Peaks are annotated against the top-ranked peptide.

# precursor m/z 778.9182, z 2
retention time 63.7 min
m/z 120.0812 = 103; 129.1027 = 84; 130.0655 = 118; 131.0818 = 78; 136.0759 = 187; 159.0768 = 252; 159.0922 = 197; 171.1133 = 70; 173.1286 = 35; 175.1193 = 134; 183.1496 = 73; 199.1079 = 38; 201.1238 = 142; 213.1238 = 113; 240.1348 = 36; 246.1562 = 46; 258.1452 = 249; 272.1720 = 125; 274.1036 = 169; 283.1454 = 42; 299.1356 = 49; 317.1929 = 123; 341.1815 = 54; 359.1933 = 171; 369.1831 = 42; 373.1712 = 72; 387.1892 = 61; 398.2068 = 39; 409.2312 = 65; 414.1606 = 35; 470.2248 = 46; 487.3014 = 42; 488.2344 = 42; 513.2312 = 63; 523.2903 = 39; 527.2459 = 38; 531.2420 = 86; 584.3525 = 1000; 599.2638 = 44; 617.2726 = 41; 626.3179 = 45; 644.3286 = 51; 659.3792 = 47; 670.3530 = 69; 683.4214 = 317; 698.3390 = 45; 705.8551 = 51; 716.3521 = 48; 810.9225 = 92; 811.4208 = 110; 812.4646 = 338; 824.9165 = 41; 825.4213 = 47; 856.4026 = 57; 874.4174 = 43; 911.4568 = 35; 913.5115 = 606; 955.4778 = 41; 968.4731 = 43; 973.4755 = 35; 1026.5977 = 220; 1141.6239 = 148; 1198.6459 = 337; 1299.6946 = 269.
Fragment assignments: 175.12: y(1), 246.16: y(2), 317.19: y(3), 487.30: y(5), 584.35: y(6), 683.42: y(7), 812.46: y(8), 913.51: y(9), 1026.60: y(10), 1141.62: y(11), 1198.65: y(12), 1299.69: y(13), 159.08: b(2), 258.15: b(3), 359.19: b(4), 531.24: b(6), 644.33: b(7), 874.42: b(9), 240.13: b(3)-H2O, 341.18: b(4)-H2O, 398.21: b(5)-H2O, 513.23: b(6)-H2O, 626.32: b(7)-H2O, 856.40: b(9)-H2O, 955.48: b(10)-H2O, 131.08: a(2), 171.11: internal AV, 173.13: internal VT-CO, 201.12: internal VT, 274.10: internal TGD, 373.17: internal VTGD, 387.19: internal TGDL
Plausible peptides:
#1 SAVTGDLTEVPGIAAR, 99%
Modified residues: none; Elemental formula: C66H113N19O24; Precursor mass error: +0.8 ppm; Matched intensity: 71%; Cleavages seen: 13 of 15; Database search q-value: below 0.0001; Precursor neutral mass: 1555.822 Da; Stretches of unproven order: S1-A2, G12-I13

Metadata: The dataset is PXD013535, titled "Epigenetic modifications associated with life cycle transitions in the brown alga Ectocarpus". Organism: Ectocarpus siliculosus. Sample conditions: strain: Ec32; material: histones from isolated nuclei; extract: acid-extracted histones, SDS-PAGE gel band, protease digest. Digestion enzyme: trypsin. Peptides were fragmented with HCD and the spectra were recorded on Q Exactive HF-X.